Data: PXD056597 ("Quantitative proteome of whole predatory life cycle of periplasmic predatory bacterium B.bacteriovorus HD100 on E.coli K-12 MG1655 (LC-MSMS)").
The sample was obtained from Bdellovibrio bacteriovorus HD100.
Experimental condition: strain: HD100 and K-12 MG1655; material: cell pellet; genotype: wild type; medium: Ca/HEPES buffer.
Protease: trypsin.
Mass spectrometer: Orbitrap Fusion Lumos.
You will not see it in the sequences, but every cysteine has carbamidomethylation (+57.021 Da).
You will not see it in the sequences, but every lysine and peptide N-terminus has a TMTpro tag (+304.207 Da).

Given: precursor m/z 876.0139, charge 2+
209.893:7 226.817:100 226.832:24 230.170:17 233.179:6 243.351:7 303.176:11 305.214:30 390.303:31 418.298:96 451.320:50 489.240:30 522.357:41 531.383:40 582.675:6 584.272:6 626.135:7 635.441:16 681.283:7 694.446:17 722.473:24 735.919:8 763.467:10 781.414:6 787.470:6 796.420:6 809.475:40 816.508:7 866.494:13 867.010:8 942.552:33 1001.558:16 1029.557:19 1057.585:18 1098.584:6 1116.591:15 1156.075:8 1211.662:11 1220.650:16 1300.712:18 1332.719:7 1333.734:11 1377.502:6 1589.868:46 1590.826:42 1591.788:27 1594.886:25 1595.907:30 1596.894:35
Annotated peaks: 451.32 [y1 +K], 522.36 [y2 +A], 635.44 [y3 +I], 722.47 [y4 +S], 942.55 [y6 +GY], 1057.59 [y7 +D], 1220.65 [y8 +Y], 1333.73 [y9 +I], 418.30 [b1 +I], 531.38 [b2 +I], 694.45 [b3 +Y], 809.48 [b4 +D], 866.49 [b5 +G], 1029.56 [b6 +Y], 1116.59 [b7 +S], 1300.71 [b9 +IA], 1098.58 [b7-H2O], 1211.66 [b8-H2O], 390.30 [a1], 1001.56 [a6], 867.01 [prec-H2O²⁺], 305.21 [intact tag]
Shortlist:
#1 IIYDGYSIAK [99%]
Modified residues: only the fixed ones; Molecular formula: C70[13C]14H133N13[15N]4O22; Bonds covered: 9 of 9; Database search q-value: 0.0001; Protein match: Ubiquinone/menaquinone biosynthesis protein (Bd2350, Q6MKN8); Residues: 101-110; Protein's organism: Bdellovibrio bacteriovorus